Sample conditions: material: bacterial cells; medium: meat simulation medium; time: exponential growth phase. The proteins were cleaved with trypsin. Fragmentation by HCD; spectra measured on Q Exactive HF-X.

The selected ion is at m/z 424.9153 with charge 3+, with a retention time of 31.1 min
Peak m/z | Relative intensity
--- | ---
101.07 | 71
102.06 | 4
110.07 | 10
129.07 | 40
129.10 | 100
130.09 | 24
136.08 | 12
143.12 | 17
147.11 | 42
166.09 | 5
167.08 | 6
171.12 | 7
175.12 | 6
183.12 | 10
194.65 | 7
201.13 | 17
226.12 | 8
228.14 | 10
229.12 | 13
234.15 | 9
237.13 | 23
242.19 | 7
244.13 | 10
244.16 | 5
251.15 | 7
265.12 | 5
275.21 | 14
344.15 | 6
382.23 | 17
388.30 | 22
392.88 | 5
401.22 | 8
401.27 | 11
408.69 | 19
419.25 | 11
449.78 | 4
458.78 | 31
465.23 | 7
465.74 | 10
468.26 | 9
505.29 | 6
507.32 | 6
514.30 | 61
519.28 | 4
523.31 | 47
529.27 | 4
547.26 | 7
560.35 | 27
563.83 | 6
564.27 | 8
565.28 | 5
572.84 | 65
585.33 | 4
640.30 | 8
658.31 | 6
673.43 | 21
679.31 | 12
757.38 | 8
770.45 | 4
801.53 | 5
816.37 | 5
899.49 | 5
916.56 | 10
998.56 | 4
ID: GAVEDKLGDIKK
Est. probability: 99%
Modifications: none
Formula: C55H97N15O19
Calculated mass: 1271.7085 Da
Error: +12.2 ppm
Protein match: CsbD family protein (CKN69_00095, A0A2R7ZWJ2)
Location: 43-54
Observed mass: 1271.724 Da
Assignments: a2+ = 101.07; E immonium = 102.06; b2+ = 129.07; y1-H2O+ = 129.10; y1-NH3+ = 130.09; AV-CO internal = 143.12; y1+ = 147.11; AV internal = 171.12; y3++ = 194.65; VE-CO internal = 201.13; b3+ = 228.14; VE internal = 229.12; KL internal = 242.19; DK internal = 244.13; y2+ = 275.21; VED internal = 344.15; y10+++ = 382.23; y3+ = 388.30; y7++ = 401.27; y8-H2O++ = 449.78; y8++ = 458.78; y9-H2O++ = 514.30; y9++ = 523.31; y5+ = 560.35; y10-H2O++ = 563.83; y10++ = 572.84; y6+ = 673.43; y7+ = 801.53; y8+ = 916.56